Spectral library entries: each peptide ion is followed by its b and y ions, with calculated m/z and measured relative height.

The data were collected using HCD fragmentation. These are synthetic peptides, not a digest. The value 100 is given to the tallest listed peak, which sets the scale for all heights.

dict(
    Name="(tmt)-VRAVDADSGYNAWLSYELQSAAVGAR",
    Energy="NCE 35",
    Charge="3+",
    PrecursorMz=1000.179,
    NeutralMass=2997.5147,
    msms=[(175.119, 11.0, "y1"), (246.156, 1.0, "y2"), (303.178, 11.0, "y3"), (329.239, 2.0, "b1"), (385.740, 19.0, "b5²⁺"), (402.246, 8.0, "y4"), (421.258, 2.0, "b6²⁺"), (473.283, 8.0, "y5"), (478.772, 28.0, "b7²⁺"), (485.340, 2.0, "b2"), (522.288, 3.0, "b8²⁺"), (544.320, 9.0, "y6"), (550.799, 14.0, "b9²⁺"), (631.352, 25.0, "y7"), (632.330, 30.0, "b10²⁺"), (655.445, 2.0, "b4"), (689.352, 100.0, "b11²⁺"), (724.870, 84.0, "b12²⁺"), (759.411, 27.0, "y8"), (770.472, 23.0, "b5"), (817.910, 21.0, "b13²⁺"), (841.509, 2.0, "b6"), (872.495, 35.0, "y9"), (874.452, 10.0, "b14²⁺"), (917.968, 6.0, "b15²⁺"), (956.536, 19.0, "b7"), (999.500, 2.0, "b16²⁺"), (1001.537, 36.0, "y10"), (1043.568, 3.0, "b8"), (1064.021, 6.0, "b17²⁺"), (1100.590, 13.0, "b9"), (1120.563, 2.0, "b18²⁺"), (1164.601, 29.0, "y11"), (1251.633, 85.0, "y12"), (1263.653, 9.0, "b10"), (1364.717, 42.0, "y13"), (1377.696, 11.0, "b11"), (1448.733, 21.0, "b12"), (1550.796, 10.0, "y14"), (1621.833, 4.0, "y15"), (1634.812, 3.0, "b13"), (1735.876, 2.0, "y16")]
)

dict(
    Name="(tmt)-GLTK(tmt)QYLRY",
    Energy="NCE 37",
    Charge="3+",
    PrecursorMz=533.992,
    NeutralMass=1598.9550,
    msms=[(182.081, 8.0, "y1"), (287.192, 8.0, "b1"), (338.182, 5.0, "y2"), (400.276, 11.0, "b2"), (429.794, 42.0, "b4²⁺"), (451.266, 5.0, "y3"), (493.824, 100.0, "b5²⁺"), (501.323, 6.0, "b3"), (550.327, 4.0, "y6²⁺"), (575.355, 80.0, "b6²⁺"), (600.851, 9.0, "y7²⁺"), (614.330, 6.0, "y4"), (631.897, 47.0, "b7²⁺"), (657.393, 6.0, "y8²⁺"), (742.388, 6.0, "y5")]
)

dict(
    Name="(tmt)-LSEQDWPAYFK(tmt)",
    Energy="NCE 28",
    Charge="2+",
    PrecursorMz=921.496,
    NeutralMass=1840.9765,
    msms=[(343.254, 21.0, "b1"), (376.276, 21.0, "y1"), (430.286, 6.0, "b2"), (523.344, 21.0, "y2"), (559.329, 17.0, "b3"), (686.407, 12.0, "y3"), (687.387, 9.0, "b4"), (757.445, 5.0, "y4"), (802.414, 100.0, "b5"), (854.497, 55.0, "y5"), (988.494, 32.0, "b6"), (1040.577, 60.0, "y6"), (1085.547, 1.0, "b7"), (1155.604, 7.0, "y7"), (1156.584, 9.0, "b8"), (1283.662, 7.0, "y8"), (1319.647, 7.0, "b9"), (1412.705, 2.0, "y9"), (1466.715, 4.0, "b10"), (1499.737, 8.0, "y10")]
)

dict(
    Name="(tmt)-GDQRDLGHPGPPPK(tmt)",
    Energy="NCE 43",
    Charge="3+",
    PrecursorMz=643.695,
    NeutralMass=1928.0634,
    msms=[(237.168, 7.0, "y2²⁺"), (285.694, 56.0, "y3²⁺"), (287.192, 8.0, "b1"), (334.221, 40.0, "y4²⁺"), (376.276, 76.0, "y1"), (401.206, 21.0, "b5²⁺"), (402.219, 49.0, "b2"), (473.328, 98.0, "y2"), (486.259, 11.0, "b7²⁺"), (530.277, 12.0, "b3"), (554.788, 40.0, "b8²⁺"), (570.381, 100.0, "y3"), (631.826, 21.0, "b10²⁺"), (667.434, 36.0, "y4"), (680.352, 11.0, "b11²⁺"), (724.456, 31.0, "y5"), (801.405, 13.0, "b5"), (821.508, 25.0, "y6"), (971.511, 9.0, "b7"), (1108.570, 19.0, "b8")]
)